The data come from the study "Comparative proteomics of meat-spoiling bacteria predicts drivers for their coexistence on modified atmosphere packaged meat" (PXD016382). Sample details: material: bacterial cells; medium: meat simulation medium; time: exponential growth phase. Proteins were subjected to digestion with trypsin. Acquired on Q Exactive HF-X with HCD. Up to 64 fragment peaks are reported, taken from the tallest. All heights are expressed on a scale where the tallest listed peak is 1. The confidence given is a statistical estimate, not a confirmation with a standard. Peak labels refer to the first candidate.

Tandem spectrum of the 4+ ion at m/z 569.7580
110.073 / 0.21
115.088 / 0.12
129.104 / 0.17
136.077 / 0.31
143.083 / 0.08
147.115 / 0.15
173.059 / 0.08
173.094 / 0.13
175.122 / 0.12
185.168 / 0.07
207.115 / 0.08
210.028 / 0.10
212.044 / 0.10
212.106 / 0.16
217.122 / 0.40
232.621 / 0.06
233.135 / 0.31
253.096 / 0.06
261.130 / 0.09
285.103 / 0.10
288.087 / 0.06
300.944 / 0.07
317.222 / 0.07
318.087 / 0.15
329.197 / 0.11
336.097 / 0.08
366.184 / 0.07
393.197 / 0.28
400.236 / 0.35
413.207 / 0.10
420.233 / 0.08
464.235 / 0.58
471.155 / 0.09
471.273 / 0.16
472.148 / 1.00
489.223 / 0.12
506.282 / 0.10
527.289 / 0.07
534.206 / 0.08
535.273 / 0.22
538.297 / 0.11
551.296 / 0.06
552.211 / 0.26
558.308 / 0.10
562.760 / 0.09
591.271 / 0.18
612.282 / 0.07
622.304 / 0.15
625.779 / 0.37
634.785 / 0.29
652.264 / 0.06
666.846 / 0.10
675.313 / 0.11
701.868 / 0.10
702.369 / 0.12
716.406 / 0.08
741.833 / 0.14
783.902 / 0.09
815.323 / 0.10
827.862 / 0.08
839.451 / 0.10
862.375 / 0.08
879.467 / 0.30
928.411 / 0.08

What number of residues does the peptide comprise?
Number of residues: 22.

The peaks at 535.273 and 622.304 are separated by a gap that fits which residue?
Observed 87.031, residue mass 87.032, matched to serine (S).

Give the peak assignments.
| m/z | ion |
|---|---|
| 175.122 | y1 |
| 393.197 | y3 |
| 464.235 | y4 |
| 232.621 | y4(2+) |
| 535.273 | y5 |
| 622.304 | y6 |
| 285.103 | b2 |
| 612.282 | b5 |
| 489.223 | b9(2+) |
| 562.760 | b10(2+) |
| 591.271 | b11(2+) |
| 634.785 | b12(2+) |
| 741.833 | b14(2+) |
| 827.862 | b16(2+) |
| 329.197 | y3-CH4SO |
| 400.236 | y4-CH4SO |
| 471.273 | y5-CH4SO |
| 558.308 | y6-CH4SO |
| 625.779 | b12-H2O(2+) |
| 675.313 | b13-H2O(2+) |
| 862.375 | b17-H2O(2+) |
| 288.087 | internal DGD |
| 110.073 | Imm-H |

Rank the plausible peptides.
1) HM[Oxidation]LVDGHGNFGSVDGDSAAAM[Oxidation]R, very high